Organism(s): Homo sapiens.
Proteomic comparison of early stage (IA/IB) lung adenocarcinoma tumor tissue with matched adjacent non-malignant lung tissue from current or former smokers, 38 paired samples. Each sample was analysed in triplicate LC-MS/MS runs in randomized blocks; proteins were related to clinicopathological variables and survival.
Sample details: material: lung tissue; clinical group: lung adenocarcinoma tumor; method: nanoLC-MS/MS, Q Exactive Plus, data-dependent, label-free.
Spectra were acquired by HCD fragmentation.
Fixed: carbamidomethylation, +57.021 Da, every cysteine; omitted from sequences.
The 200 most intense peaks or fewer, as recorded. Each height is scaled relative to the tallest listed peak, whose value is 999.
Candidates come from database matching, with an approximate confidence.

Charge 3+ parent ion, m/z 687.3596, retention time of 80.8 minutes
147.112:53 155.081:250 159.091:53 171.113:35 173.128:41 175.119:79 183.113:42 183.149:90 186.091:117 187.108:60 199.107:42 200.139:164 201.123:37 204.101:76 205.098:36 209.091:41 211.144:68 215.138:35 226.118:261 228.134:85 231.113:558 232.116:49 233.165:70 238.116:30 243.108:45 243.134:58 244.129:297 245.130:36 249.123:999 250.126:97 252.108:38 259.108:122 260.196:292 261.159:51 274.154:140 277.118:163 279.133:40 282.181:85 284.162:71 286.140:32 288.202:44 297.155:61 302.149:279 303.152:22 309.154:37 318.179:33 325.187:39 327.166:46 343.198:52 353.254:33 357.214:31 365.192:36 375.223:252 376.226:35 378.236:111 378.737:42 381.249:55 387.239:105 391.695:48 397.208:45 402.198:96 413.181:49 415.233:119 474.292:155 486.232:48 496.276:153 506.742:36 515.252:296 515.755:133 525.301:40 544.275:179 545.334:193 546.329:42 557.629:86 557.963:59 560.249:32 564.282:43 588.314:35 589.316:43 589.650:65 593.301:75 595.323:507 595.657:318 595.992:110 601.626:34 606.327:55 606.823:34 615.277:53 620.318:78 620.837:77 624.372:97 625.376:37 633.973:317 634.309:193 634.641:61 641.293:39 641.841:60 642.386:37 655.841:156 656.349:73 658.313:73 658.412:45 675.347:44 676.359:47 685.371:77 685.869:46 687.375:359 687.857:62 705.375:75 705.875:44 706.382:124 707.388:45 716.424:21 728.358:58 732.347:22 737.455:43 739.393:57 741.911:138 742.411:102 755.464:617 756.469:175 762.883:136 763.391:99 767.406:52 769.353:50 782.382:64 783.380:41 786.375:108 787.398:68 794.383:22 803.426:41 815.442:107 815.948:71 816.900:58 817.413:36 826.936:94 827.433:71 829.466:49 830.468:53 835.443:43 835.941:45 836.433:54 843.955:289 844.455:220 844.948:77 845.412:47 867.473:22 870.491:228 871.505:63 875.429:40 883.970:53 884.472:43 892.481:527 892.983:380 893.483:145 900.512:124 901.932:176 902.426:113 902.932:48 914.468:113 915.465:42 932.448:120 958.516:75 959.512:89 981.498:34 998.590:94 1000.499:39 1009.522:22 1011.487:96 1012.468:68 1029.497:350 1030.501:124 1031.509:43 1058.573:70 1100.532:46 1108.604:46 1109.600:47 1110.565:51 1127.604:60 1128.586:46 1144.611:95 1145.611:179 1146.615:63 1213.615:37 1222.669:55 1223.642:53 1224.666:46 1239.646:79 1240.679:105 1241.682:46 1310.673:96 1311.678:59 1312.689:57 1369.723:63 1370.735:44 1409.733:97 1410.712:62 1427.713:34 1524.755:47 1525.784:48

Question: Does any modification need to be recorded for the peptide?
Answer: Nope.

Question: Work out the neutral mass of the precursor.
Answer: 2059.057 Da, where the mass equals 3 times (m/z − 1.00728).

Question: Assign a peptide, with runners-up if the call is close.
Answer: EFPGFLENQKDPLAVDKI
Confidence: very high

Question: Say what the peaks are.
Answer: 249.123 -> a2, 250.126 -> a2 iso1, 259.108 -> b2-18, 260.196 -> y2, 277.118 -> b2, 282.181 -> PLA internal, 286.140 -> AVD internal, 302.149 -> FPG internal, 303.152 -> FPG internal iso1, 318.179 -> GFL internal, 343.198 -> VDK internal, 357.214 -> y3-18, 375.223 -> y3, 376.226 -> y3 iso1, 378.236 -> y7(2+), 378.737 -> y7(2+) iso1, 381.249 -> PLAV internal, 397.208 -> DPLA internal, 413.181 -> b4-18, 415.233 -> PGFL internal, 474.292 -> y4, 486.232 -> NQKD internal, 496.276 -> PLAVD internal, 544.275 -> PGFLE internal, 545.334 -> y5, 560.249 -> b5-18, 595.323 -> y16(3+), 595.657 -> y16(3+) iso1, 595.992 -> y16(3+) iso2, 624.372 -> PLAVDK internal, 625.376 -> PLAVDK internal iso1, 658.412 -> y6, 676.359 -> y12-18(2+), 685.371 -> y12(2+), 685.869 -> y12(2+) iso1, 737.455 -> y7-18, 741.911 -> y13(2+), 742.411 -> y13(2+) iso1, 755.464 -> y7, 756.469 -> y7 iso1, 815.442 -> y14(2+), 815.948 -> y14(2+) iso1, 835.443 -> y15-17(2+), 835.941 -> y15-17(2+) iso1, 843.955 -> y15(2+), 844.455 -> y15(2+) iso1, 870.491 -> y8, 883.970 -> y16-17(2+), 884.472 -> y16-17(2+) iso1, 892.481 -> y16(2+), 892.983 -> y16(2+) iso1, 893.483 -> y16(2+) iso2, 998.590 -> y9, 1222.669 -> y11-18, 1240.679 -> y11, 1241.682 -> y11 iso1, 1369.723 -> y12, 1370.735 -> y12 iso1